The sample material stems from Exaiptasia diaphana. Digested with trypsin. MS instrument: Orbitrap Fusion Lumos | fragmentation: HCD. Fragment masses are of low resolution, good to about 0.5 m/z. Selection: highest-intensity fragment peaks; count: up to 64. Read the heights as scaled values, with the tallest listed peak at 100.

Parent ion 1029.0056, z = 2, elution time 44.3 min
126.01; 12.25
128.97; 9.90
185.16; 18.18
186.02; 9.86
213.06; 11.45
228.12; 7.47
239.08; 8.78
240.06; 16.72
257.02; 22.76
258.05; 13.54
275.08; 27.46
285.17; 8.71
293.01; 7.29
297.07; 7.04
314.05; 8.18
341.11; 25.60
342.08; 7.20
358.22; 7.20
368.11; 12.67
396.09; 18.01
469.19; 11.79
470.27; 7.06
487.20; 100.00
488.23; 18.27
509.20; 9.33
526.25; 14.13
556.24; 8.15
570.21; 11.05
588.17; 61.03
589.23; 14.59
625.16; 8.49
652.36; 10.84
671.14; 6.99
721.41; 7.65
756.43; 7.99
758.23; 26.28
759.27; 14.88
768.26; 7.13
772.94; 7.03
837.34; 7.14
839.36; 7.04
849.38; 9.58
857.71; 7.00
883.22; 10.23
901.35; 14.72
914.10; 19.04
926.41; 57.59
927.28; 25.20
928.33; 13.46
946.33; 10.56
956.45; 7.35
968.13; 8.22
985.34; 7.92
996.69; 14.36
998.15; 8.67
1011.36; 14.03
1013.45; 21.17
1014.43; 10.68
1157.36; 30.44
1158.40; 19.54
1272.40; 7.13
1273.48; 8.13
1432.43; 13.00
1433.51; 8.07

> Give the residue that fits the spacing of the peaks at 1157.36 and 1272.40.
The two peaks differ by 115.04; this matches aspartate (D), residue mass 115.03.

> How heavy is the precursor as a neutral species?
The neutral mass is 2055.997 Da, from (m/z − 1.00728) × 2.

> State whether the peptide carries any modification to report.
The answer is yes: carbamidomethylation on C7.

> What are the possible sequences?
{"IVQQGVC[+57.0215]DGSSPAGLTPDQK": 0.99}

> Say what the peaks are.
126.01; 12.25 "unknown"
128.97; 9.90 "y1-H2O"
185.16; 18.18 "a2"
186.02; 9.86 "unknown"
213.06; 11.45 "b2"
228.12; 7.47 "unknown"
239.08; 8.78 "unknown"
240.06; 16.72 "unknown"
257.02; 22.76 "y2-H2O"
258.05; 13.54 "unknown"
275.08; 27.46 "y2"
285.17; 8.71 "unknown"
293.01; 7.29 "unknown"
297.07; 7.04 "unknown"
314.05; 8.18 "unknown"
341.11; 25.60 "b3"
342.08; 7.20 "unknown"
358.22; 7.20 "unknown"
368.11; 12.67 "unknown"
396.09; 18.01 "unknown"
469.19; 11.79 "b4"
470.27; 7.06 "unknown"
487.20; 100.00 "y4"
488.23; 18.27 "y4 isotope"
509.20; 9.33 "b5-NH3"
526.25; 14.13 "b5"
556.24; 8.15 "unknown"
570.21; 11.05 "y5-H2O or y12-H2O++"
588.17; 61.03 "y5"
589.23; 14.59 "y5 isotope"
625.16; 8.49 "b6"
652.36; 10.84 "unknown"
671.14; 6.99 "unknown"
721.41; 7.65 "unknown"
756.43; 7.99 "unknown"
758.23; 26.28 "y7"
759.27; 14.88 "y7 isotope"
768.26; 7.13 "b7-NH3"
772.94; 7.03 "unknown"
837.34; 7.14 "unknown"
839.36; 7.04 "unknown"
849.38; 9.58 "unknown"
857.71; 7.00 "unknown"
883.22; 10.23 "b8-NH3"
901.35; 14.72 "unknown"
914.10; 19.04 "unknown"
926.41; 57.59 "y9"
927.28; 25.20 "y9 isotope"
928.33; 13.46 "unknown"
946.33; 10.56 "unknown"
956.45; 7.35 "unknown"
968.13; 8.22 "unknown"
985.34; 7.92 "unknown"
996.69; 14.36 "unknown"
998.15; 8.67 "unknown"
1011.36; 14.03 "unknown"
1013.45; 21.17 "y10"
1014.43; 10.68 "y10 isotope"
1157.36; 30.44 "y12"
1158.40; 19.54 "y12 isotope"
1272.40; 7.13 "y13"
1273.48; 8.13 "unknown"
1432.43; 13.00 "y14"
1433.51; 8.07 "y14 isotope"

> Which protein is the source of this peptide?
Uncharacterized protein (A0A913YVM3), residues 537 to 556.